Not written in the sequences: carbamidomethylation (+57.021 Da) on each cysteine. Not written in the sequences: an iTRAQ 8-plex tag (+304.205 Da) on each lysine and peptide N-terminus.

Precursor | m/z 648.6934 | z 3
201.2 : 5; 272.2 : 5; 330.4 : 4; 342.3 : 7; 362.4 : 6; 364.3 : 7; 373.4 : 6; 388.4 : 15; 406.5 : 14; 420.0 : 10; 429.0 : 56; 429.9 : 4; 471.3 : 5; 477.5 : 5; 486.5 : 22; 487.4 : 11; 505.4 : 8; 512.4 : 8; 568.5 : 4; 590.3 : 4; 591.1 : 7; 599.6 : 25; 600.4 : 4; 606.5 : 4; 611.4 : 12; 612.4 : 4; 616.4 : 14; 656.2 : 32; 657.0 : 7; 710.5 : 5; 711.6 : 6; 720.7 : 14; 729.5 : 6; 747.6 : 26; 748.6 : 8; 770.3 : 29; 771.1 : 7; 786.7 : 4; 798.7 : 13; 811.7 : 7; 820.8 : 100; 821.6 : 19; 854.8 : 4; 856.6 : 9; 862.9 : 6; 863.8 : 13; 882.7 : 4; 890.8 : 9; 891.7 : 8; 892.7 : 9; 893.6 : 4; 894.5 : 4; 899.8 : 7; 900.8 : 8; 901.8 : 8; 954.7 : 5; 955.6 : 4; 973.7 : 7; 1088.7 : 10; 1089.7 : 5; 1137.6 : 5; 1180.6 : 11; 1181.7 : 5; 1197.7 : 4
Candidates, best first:
1) TVEIPEDEVVRTPR [very high]
PTMs: only the fixed ones; Precursor error: -2.4 ppm; Matched intensity: 48%; Cleavages seen: 9 of 13; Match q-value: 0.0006; From protein: Protein LYRIC (Mtdh, Q9Z1W6); Residues: 131-144; Observed mass: 1943.058 Da; Residues the ladder does not order: P5-E6, V9-R11, P13-R14
Matched peaks: 272.2 is y2 +PR, 373.4 is y3 +T, 364.3 is y6(2+) +VVR, 856.6 is y7 +E, 429.0 is y7(2+), 486.5 is y8(2+) +D, 1197.7 is y10 +PE, 599.6 is y10(2+), 656.2 is y11(2+) +I, 720.7 is y12(2+) +E, 770.3 is y13(2+) +V, 505.4 is b2 +TV, 747.6 is b4 +EI, 973.7 is b6 +PE, 1088.7 is b7 +D, 786.7 is b11(2+), 512.4 is y4-NH3, 611.4 is y5-NH3, 710.5 is y6-NH3, 420.0 is y7-H2O(2+), 616.4 is b3-H2O, 729.5 is b4-H2O, 606.5 is a3, 612.4 is y5-NH3 isotope, 748.6 is b4 isotope, 1089.7 is b7 isotope

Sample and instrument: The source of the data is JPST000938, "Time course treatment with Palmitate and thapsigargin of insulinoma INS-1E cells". Sampled organism(s): Rattus rattus. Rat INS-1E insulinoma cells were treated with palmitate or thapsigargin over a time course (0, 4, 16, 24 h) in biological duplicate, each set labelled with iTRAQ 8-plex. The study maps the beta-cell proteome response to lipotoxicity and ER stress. Recorded for this sample: material: INS-1E insulinoma cells; strain: INS-1E. Digestion of the proteins employed trypsin. Fragmentation: CID; instrument: LTQ Orbitrap Velos. Fragment m/z values are accurate only to about 0.5.